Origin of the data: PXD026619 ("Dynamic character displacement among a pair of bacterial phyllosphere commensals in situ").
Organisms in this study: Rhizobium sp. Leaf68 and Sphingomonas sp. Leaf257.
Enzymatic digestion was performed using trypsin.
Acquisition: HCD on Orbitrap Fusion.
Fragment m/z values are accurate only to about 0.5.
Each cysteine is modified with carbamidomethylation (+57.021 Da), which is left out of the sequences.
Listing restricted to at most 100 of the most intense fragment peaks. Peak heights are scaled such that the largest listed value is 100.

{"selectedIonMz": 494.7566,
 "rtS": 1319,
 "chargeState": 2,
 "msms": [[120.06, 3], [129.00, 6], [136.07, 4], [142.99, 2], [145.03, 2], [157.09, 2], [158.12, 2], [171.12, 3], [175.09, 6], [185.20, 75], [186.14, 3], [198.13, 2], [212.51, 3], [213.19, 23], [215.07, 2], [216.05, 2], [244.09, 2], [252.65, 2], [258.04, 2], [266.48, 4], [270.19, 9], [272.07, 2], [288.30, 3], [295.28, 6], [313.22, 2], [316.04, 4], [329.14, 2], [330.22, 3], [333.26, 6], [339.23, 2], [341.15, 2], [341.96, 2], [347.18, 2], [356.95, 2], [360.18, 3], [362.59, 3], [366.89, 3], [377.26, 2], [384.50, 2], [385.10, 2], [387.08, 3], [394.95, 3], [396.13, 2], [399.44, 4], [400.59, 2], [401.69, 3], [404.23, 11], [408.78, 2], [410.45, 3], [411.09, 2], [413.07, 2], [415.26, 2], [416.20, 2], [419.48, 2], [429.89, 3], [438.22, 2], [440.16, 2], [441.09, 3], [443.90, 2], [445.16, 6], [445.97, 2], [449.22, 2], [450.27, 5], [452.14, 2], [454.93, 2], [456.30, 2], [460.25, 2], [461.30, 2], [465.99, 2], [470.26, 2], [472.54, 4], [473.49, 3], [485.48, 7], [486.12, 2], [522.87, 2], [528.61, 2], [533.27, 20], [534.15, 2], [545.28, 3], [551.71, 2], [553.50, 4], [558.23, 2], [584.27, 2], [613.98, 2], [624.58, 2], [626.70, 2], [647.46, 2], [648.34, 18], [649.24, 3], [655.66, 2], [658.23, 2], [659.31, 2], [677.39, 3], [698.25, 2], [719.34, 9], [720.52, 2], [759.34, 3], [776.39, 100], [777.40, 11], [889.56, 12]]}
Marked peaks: y1-17 = 158.12, y1 = 175.09, a2 = 185.20, b2 = 213.19, b3 = 270.19, a4 = 313.22, y3 = 333.26, b4 = 341.15, y4 = 404.23, b5-18 = 438.22, y5 = 533.27, y5 13C = 534.15, y6 = 648.34, y6 13C = 649.24, y7 = 719.34, y7 13C = 720.52, y8-17 = 759.34, y8 = 776.39, y8 13C = 777.40, y9 = 889.56
Candidate peptides:
* VLGADEATGR 0.99
PTMs: none
Error: +0.1 ppm
Matched intensity: 61%
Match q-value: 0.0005
From protein: Translocation/assembly module TamB domain-containing protein (N4G62_08225, A0ABU5LPZ6)
Observed mass: 987.499 Da
Residues the ladder does not order: T8-G9